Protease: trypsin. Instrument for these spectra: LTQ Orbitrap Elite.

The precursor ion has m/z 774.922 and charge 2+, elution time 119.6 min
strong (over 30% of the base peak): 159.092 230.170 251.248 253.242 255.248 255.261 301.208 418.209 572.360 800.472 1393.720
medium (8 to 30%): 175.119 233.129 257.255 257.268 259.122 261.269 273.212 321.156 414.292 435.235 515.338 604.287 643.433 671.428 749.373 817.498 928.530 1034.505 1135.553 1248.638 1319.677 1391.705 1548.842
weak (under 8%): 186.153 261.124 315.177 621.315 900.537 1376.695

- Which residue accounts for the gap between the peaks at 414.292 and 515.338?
  The match is threonine (T): gap 101.046, residue mass 101.048.

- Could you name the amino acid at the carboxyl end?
  R = arginine.

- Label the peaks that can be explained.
  y1 +R (175.119), y3 +PY (435.235), y4 +W (621.315), y5 +Q (749.373), y8 +GVE (1034.505), y9 +T (1135.553), y10 +L (1248.638), b1 +(+229.16)-A (301.208), b2 +L (414.292), b3 +T (515.338), b4 +G (572.360), b5 +V (671.428), b6 +E (800.472), b7 +Q (928.530), y2-NH3 (321.156), y3-NH3 (418.209), y4-NH3 (604.287), a1 (273.212), a5 (643.433), a7 (900.537), p (1548.842), int. PY-CO (233.129), int. PY (261.124), immonium W (159.092), tag ion (230.170)

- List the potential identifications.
  1) (+229.16)-ALTGVEQWPYR, probability 0.99

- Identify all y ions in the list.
  y1, y3, y4, y5, y8, y9 and y10.

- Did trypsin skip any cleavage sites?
  It has none.

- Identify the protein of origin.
  T-complex protein 1 subunit gamma (A0A3Q2DJW8), residues 427 to 437; number of other genes with the same peptide: 1.